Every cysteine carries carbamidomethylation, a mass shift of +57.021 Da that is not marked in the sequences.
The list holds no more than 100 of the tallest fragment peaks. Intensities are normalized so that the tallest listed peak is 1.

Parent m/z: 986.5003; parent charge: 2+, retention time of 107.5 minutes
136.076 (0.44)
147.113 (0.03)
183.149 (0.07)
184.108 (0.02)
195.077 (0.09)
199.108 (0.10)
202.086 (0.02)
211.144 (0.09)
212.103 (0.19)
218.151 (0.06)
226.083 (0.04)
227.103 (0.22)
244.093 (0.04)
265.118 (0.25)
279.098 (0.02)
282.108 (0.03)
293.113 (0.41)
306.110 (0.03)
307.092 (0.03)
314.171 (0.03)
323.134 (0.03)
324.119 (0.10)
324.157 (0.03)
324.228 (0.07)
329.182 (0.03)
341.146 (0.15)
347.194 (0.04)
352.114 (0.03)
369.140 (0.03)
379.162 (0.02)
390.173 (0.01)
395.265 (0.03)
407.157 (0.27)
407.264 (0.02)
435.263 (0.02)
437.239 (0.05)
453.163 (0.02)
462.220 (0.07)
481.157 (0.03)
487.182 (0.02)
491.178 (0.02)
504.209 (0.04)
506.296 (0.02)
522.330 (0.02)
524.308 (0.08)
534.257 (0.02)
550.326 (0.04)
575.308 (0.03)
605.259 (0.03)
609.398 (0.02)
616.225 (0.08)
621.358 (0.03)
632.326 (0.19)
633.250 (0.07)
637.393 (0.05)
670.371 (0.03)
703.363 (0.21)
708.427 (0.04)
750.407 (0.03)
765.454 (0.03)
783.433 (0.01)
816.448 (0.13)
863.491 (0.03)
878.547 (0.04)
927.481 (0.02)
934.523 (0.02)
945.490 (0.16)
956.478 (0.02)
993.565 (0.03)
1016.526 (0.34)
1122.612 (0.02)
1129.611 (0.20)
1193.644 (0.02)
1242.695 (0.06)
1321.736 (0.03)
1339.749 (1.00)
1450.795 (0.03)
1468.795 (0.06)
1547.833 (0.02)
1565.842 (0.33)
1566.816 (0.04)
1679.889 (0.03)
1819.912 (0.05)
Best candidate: YENPEPLLAEIAGLDEAK
ID confidence: near certain
Alternative assignments: none
Modifications: none | Elemental formula: C88H138N20O31 | Explained intensity: 87%
Assigned peaks: 136.076 [Y immonium], 147.113 [y1], 183.149 [PL-CO internal], 184.108 [NP-CO internal], 199.108 [PE-CO internal], 211.144 [PL internal], 212.103 [NP internal], 218.151 [y2], 226.083 [EN-H2O internal], 227.103 [PE internal], 244.093 [EN internal], 265.118 [a2], 293.113 [b2], 314.171 [LAE internal], 323.134 [ENP-H2O internal], 324.157 [PEP internal], 324.228 [PLL internal], 329.182 [y3-H2O], 341.146 [ENP internal], 347.194 [y3], 379.162 [a3], 395.265 [PLLA internal], 407.157 [b3], 437.239 [PEPL internal], 462.220 [y4], 487.182 [b4-NH3], 504.209 [b4], 524.308 [PLLAE internal], 550.326 [PEPLL internal], 575.308 [y5], 605.259 [a5], 616.225 [b5-NH3], 621.358 [PEPLLA internal], 632.326 [y6], 633.250 [b5], 637.393 [PLLAEI internal], 670.371 [y13++], 703.363 [y7], 783.433 [y15++], 816.448 [y8], 927.481 [y9-H2O], 945.490 [y9], 956.478 [b8], 1016.526 [y10], 1129.611 [y11], 1242.695 [y12], 1321.736 [y13-H2O], 1339.749 [y13], 1468.795 [y14], 1547.833 [y15-H2O], 1565.842 [y15], 1679.889 [y16]

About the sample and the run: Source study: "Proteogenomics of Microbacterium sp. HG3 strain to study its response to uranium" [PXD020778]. Source species: Microbacterium sp. The sample: strain: HG3. Proteins were proteolysed with trypsin. Recorded on Q Exactive HF.